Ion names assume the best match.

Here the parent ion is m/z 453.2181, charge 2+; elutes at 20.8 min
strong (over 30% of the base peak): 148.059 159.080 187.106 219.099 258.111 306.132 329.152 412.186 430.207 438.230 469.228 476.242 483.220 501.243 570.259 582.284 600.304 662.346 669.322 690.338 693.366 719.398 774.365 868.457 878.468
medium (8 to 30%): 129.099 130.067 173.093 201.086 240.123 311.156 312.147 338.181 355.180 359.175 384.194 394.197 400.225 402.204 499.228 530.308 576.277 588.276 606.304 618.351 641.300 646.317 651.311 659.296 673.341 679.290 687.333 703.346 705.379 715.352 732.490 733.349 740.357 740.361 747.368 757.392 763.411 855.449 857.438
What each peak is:
mz,ion
148.059,y1+
173.093,b2+
201.086,y2-H2O+
219.099,y2+
258.111,int. AGE
306.132,y3+
412.186,b5-H2O+
476.242,y5+
483.220,b6-H2O+
501.243,b6+
582.284,b7-H2O+
600.304,b7+
669.322,b8-H2O+
687.333,b8+
733.349,y8+
740.357,b9-H2O+
Candidate: ATAGEAVSAE
Match probability: 0.90
Mass error: +8.7 ppm
Bonds covered: 6 of 9
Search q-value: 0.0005
Stretches of unproven order: A1-T2, A3-E5

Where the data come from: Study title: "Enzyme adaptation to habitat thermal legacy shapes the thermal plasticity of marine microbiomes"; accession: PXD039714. Native proteomes of marine sediment microbial communities from sites along a latitudinal temperature gradient were analysed by shotgun proteomics. The study asks whether enzyme thermal adaptation to habitat temperature (mean annual temperature and variability) explains microbiome thermal plasticity. Sample details: organism: marine sediment microbial community; material: marine sediment proteome. The protein sample was treated with trypsin for digestion. Tandem mass spectra were obtained on TripleTOF 5600.